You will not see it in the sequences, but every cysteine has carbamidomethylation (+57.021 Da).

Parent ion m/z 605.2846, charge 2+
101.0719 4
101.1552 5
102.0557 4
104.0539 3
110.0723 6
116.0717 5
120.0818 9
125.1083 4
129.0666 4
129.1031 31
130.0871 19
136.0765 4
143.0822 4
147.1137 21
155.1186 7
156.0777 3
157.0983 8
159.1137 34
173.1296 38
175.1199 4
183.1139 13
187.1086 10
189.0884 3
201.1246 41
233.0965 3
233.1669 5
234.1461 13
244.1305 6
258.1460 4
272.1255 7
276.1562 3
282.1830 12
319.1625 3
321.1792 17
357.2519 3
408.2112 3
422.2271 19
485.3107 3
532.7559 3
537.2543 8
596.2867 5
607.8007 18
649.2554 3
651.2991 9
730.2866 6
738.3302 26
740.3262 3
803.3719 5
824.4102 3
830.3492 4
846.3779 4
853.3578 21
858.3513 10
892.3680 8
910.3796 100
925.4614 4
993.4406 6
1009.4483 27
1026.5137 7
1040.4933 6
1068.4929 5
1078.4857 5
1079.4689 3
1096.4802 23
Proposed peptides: {"LSVGDSNDTSSK": "firm, 99%"}
Monoisotopic mass: 1208.5521 Da | Precursor error: +2.1 ppm | Share of listed intensity explained: 73% | Bonds covered: 11 of 11 | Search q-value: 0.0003 | From protein: Small ribosomal subunit protein bS18m (CAALFM_C104370CA, Q59KY7) | Location: 32-43 | Protein's organism: Candida albicans | Precursor neutral mass: 1208.555 Da
Interpreted peaks: 910.3796 (y9), 201.1246 (b2), 173.1296 (a2), 159.1137 (int SV-CO), 129.1031 (y1-H2O), 1009.4483 (y10), 738.3302 (y7), 1096.4802 (y11), 147.1137 (y1), 853.3578 (y8), 130.0871 (y1-NH3), 422.2271 (y4), 321.1792 (y3), 234.1461 (y2), 183.1139 (b2-H2O), 282.1830 (b3-H2O), 187.1086 (int SV), 651.2991 (y6), 537.2543 (y5), 892.3680 (y9-H2O), 157.0983 (int VG), 272.1255 (int VGD), 244.1305 (int SVG), 596.2867 (precursor-H2O²⁺), 189.0884 (int TS)

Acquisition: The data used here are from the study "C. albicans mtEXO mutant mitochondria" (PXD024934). This sample is of Candida albicans origin. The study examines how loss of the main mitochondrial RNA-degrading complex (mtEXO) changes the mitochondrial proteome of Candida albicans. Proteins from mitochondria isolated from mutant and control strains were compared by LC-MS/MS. The sample: material: isolated mitochondria; extract: FASP trypsin digest. The proteins had been digested by trypsin. Tandem mass spectra were obtained on LTQ Orbitrap Elite by means of HCD fragmentation.